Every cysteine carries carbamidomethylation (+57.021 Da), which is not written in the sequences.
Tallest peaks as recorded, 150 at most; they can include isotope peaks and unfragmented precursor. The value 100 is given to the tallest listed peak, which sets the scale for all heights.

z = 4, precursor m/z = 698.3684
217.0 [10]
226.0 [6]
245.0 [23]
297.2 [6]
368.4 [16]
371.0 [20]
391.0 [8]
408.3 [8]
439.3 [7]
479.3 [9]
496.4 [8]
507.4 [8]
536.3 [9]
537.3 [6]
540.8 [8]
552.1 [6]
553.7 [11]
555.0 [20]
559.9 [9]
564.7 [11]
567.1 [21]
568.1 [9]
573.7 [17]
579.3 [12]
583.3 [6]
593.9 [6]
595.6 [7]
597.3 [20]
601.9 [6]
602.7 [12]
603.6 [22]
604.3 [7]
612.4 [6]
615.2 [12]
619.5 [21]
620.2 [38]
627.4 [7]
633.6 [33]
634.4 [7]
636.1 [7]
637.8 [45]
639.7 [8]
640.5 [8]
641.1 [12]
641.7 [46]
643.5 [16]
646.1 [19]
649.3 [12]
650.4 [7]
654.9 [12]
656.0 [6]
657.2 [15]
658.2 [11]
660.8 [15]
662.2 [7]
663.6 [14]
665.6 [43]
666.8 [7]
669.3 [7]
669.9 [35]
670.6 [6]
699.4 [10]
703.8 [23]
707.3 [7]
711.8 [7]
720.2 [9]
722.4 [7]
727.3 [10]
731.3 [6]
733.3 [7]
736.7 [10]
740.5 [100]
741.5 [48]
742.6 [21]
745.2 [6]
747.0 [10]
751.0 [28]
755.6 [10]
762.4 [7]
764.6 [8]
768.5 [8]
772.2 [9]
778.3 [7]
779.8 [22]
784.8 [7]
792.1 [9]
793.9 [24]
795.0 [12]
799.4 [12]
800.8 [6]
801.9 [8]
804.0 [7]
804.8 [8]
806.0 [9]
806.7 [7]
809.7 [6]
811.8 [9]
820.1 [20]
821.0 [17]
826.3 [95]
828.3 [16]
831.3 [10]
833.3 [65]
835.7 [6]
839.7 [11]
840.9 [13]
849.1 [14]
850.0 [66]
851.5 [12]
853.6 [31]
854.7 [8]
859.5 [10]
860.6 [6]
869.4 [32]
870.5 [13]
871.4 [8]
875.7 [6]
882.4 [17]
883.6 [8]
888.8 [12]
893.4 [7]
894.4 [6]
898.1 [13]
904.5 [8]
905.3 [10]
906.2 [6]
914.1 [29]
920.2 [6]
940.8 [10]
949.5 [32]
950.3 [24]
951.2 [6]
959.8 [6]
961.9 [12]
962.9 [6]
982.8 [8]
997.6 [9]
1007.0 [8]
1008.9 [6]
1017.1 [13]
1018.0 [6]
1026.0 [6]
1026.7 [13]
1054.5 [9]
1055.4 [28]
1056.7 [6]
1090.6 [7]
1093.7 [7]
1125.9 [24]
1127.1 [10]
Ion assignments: y4 496.4 | y5 643.5 | y6 740.5 | y7 869.4 | y8 997.6 | y13++ 806.0 | y15++ 914.1 | y16++ 949.5 | y16+++ 633.6 | y18++ 1054.5 | y20++ 1125.9 | b2 245.0 | b6 612.4 | b9 893.4 | b13++ 654.9 | b15++ 768.5 | b16++ 833.3 | b18+++ 641.7 | b19++ 1026.0 | y6-H2O 722.4 | b8-H2O 762.4 | a2 or y2-NH3 217.0 | y6 iso1 741.5 | y7 iso1 870.5
Sequences that fit:
* DEAPKAAPLAESKKVEEKEPFYVSK: 0.99
Elemental formula: C126H200N30O41
Explained intensity: 26%
Protein match: Coronin-like protein crn1 (crn1, O13923)
Order not shown by the fragments: D1-E2, A3-K5, P8-L9, E11-S12, K14-V15, Y22-K25

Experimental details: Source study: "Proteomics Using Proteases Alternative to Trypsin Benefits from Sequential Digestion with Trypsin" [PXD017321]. The sample material stems from Schizosaccharomyces pombe OY26. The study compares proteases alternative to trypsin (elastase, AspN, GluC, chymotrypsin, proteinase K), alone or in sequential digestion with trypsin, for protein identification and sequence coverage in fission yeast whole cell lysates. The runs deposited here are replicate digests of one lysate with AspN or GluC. Sample details: strain: oy26; material: whole cell lysate; extract: in-gel digest with AspN. The peptides come from proteins digested with Asp-N. The fragmentation method was CID, and the measurements were made on LTQ Orbitrap Elite. Fragment masses are of low resolution, good to about 0.5 m/z.